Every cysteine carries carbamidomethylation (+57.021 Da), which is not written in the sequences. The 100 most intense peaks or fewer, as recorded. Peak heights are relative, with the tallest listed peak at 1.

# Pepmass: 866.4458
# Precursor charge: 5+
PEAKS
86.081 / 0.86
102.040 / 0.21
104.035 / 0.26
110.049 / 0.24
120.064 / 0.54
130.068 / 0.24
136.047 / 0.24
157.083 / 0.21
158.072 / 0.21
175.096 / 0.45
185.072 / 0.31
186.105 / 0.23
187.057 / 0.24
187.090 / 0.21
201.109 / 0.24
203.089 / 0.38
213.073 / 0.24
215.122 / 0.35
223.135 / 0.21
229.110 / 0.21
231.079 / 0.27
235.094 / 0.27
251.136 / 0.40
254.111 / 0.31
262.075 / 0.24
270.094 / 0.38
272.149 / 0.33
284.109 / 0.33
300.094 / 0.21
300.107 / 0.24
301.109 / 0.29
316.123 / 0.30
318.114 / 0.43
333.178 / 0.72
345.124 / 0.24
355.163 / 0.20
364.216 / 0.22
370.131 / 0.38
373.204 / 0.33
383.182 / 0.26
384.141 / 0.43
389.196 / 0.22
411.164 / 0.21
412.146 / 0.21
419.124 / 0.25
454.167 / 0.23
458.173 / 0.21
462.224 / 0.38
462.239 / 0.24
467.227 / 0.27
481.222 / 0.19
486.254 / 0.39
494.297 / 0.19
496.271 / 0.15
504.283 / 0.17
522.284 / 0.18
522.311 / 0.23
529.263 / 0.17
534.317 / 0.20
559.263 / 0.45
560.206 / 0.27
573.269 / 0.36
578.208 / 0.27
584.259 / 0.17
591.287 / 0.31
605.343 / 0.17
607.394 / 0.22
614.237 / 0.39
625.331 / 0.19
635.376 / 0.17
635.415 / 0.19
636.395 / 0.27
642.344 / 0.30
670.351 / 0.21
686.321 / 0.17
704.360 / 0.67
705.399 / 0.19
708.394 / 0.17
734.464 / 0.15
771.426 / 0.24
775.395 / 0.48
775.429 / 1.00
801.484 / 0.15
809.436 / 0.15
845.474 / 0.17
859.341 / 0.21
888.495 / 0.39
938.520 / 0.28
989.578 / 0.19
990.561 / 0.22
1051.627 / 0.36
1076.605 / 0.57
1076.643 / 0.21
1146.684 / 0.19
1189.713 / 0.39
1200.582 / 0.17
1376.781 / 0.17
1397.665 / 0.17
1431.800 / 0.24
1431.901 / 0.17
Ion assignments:
462.224: y4
704.360: y6
775.395: y7
888.495: y8
573.269: y5-H2O
486.254: y9-H2O 2+
670.351: b7-H2O
708.394: b14-H2O 2+
Candidate sequences:
#1 TTDVTGIIHLPEGVEM[Oxidation]VMPGDNTEMNVELISTIAIEEGTR [very low]
#2 TTDVTGIIHLPEGVEMVM[Oxidation]PGDNTEMNVELISTIAIEEGTR [very low]
#3 TTDVTGIIHLPEGVEMVMPGDNTEM[Oxidation]NVELISTIAIEEGTR [very low]
The peaks do not settle the modification site.
Observed mass: 4327.193 Da

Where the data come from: Organism(s): Bacillus subtilis. The sample: extract: phosphopeptide enrichment. Peptides were generated by digestion with trypsin. Instrument of acquisition: TripleTOF 5600.